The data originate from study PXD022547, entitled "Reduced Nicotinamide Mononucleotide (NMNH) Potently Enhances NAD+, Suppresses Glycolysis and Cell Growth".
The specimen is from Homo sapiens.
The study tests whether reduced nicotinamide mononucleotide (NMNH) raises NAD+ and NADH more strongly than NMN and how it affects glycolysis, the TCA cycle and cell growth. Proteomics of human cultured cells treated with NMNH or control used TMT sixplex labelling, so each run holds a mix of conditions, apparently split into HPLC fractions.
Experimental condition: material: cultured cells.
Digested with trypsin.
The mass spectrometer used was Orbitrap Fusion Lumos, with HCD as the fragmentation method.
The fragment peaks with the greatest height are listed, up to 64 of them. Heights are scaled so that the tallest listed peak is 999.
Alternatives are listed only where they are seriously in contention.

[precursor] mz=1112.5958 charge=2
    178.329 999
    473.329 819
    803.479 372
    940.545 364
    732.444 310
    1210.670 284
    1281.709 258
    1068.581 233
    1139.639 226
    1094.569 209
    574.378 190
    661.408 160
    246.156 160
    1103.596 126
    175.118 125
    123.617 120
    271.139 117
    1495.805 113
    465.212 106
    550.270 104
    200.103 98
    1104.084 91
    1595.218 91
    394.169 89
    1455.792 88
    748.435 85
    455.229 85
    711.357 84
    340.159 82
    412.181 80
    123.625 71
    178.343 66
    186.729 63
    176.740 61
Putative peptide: QAAASATQTIAAAQHAASTPK(+229.16) (prob. 0.99)
Modified residues: a TMT 6/10/11-plex tag on K21; Molecular formula: C91[13C]4H159N28[15N]O32; Calculated mass: 2223.1810 Da; Mass error: -1.8 ppm; Cleavages seen: 12 of 20; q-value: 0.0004; Source protein: Talin-1 (TLN1, Q9Y490); Taxon: Homo sapiens; Precursor neutral mass: 2223.177 Da
Annotated peaks:
    178.329 999 [?]
    473.329 819 [y2]
    803.479 372 [y6]
    940.545 364 [y7]
    732.444 310 [y5]
    1210.670 284 [y10]
    1281.709 258 [y11]
    1068.581 233 [?]
    1139.639 226 [y9]
    1094.569 209 [?]
    574.378 190 [y3]
    661.408 160 [y4]
    246.156 160 [?]
    1103.596 126 [p-H2O^2]
    175.118 125 [?]
    123.617 120 [?]
    271.139 117 [b3]
    1495.805 113 [?]
    465.212 106 [?]
    550.270 104 [?]
    200.103 98 [b2]
    1104.084 91 [p-NH3^2]
    1595.218 91 [?]
    394.169 89 [?]
    1455.792 88 [?]
    748.435 85 [y13^2]
    455.229 85 [?]
    711.357 84 [b15^2]
    340.159 82 [?]
    412.181 80 [b5-NH3]
    123.625 71 [?]
    178.343 66 [?]
    186.729 63 [?]
    176.740 61 [?]